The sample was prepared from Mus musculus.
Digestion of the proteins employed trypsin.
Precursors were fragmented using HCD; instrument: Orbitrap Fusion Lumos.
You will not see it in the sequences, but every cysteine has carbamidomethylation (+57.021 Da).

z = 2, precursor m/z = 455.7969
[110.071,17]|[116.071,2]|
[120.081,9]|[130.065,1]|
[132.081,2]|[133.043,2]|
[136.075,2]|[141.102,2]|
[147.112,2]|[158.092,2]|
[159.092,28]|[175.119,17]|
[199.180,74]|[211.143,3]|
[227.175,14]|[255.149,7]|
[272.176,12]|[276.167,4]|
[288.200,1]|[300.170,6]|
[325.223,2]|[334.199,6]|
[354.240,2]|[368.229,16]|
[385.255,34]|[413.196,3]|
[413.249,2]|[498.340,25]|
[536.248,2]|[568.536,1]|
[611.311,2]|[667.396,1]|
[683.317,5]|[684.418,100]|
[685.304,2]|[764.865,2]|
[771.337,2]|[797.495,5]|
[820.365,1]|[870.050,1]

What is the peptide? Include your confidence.
LIWLPLR
How sure: 0.99

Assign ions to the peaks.
- 158.092: y1-NH3
- 159.092: imm W
- 175.119: y1
- 199.180: a2
- 211.143: internal LP
- 227.175: b2
- 272.176: internal IW-CO
- 288.200: y2
- 300.170: internal IW
- 334.199: y5-NH3^2+
- 368.229: y3-NH3
- 385.255: y3
- 413.249: b3
- 498.340: y4
- 667.396: y5-NH3
- 684.418: y5
- 797.495: y6

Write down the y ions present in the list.
y1, y2, y3, y4, y5 and y6.

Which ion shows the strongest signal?
The peak at m/z 684.418 is y5: the last 5 residues (WLPLR), charge 1+.